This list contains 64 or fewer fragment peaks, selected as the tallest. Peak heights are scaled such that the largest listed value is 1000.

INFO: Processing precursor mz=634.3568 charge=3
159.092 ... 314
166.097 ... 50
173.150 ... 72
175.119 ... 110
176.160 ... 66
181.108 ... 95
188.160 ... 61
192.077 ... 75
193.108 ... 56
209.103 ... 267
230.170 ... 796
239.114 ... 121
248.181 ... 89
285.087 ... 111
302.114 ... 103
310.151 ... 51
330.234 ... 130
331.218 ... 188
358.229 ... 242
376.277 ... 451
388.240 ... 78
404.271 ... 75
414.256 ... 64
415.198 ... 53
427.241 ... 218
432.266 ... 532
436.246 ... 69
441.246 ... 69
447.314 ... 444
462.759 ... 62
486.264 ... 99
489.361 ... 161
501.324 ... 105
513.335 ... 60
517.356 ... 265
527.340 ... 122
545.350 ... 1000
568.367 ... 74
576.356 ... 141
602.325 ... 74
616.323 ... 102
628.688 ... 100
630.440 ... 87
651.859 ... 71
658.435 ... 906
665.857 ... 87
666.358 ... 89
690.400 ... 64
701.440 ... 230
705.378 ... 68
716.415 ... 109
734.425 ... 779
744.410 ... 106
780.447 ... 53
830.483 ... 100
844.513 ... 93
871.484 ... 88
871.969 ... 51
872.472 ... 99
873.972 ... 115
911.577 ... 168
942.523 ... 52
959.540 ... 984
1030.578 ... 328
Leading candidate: (+229.16)-TTIIWDAHTGEAK(+229.16)
P(correct): 0.99
Modifications: a TMT 6/10/11-plex tag on the N-terminus and a TMT 6/10/11-plex tag on K13
Matched intensity: 73%
Bonds covered: 11 of 12
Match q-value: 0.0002
Order not shown by the fragments: T9-G10
Peak assignments: 159.092 -> imm(W); 181.108 -> int. AH-CO; 209.103 -> int. AH; 230.170 -> tag ion; 239.114 -> int. HT; 302.114 -> int. WD; 310.151 -> int. AHT; 331.218 -> b1; 376.277 -> y1; 404.271 -> a2; 414.256 -> b2-H2O; 415.198 -> int. IWD; 427.241 -> y6-H2O²⁺; 432.266 -> b2; 436.246 -> y6²⁺; 447.314 -> y2; 462.759 -> y7-H2O²⁺; 517.356 -> a3; 527.340 -> b3-H2O; 545.350 -> b3; 576.356 -> y3; 630.440 -> a4; 658.435 -> b4; 716.415 -> y5-H2O; 734.425 -> y5; 844.513 -> b5; 871.484 -> y6; 942.523 -> y7; 959.540 -> b6; 1030.578 -> b7

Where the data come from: Taxonomy: Rattus norvegicus. The sample: material: whole brain. Proteolysis was carried out with trypsin. Fragmentation by HCD; spectra measured on Orbitrap Fusion.